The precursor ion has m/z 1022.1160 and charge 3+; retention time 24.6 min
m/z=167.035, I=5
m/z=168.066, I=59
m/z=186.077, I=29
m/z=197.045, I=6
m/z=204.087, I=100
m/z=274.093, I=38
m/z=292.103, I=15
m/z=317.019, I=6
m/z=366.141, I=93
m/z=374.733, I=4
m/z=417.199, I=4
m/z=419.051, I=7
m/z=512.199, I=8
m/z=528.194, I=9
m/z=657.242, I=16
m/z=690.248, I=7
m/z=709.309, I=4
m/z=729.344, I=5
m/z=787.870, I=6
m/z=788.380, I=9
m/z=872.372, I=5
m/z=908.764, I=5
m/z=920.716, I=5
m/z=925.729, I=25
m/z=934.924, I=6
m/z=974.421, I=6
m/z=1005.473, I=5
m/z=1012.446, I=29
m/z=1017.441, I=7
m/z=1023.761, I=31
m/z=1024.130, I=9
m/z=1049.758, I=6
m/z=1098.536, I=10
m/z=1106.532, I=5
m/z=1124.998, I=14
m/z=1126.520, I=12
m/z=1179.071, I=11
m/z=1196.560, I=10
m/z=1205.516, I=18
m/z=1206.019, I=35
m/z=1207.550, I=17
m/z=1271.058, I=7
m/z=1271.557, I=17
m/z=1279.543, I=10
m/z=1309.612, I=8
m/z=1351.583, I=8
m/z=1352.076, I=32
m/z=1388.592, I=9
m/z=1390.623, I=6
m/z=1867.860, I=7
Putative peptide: AAKKGM[+15.9949]WSEGNGSHTIR, glycosylated (about 1216 Da of glycan, composition uncertain), taking the precursor as the M+2 isotope peak [very likely]
Measured neutral mass: 3063.326 Da
Peak assignments:
mz,ion
1390.623,y12
788.380,y14 2+
1005.473,b9
729.344,b14 2+
168.066,HexNAc-2H2O
186.077,HexNAc-H2O
204.087,HexNAc
366.141,HexHexNAc
528.194,Hex2HexNAc
1126.520,Y2 2+
1207.550,Y3 2+

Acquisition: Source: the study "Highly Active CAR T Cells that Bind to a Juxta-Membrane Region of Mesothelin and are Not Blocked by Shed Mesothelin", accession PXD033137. Organism of origin: Homo sapiens. Sample details: extract: anti-MSLN affinity-purified shed MSLN, trypsin digest; fraction: pooled fractions. Digest: trypsin. Tandem mass spectra were obtained on Orbitrap Fusion.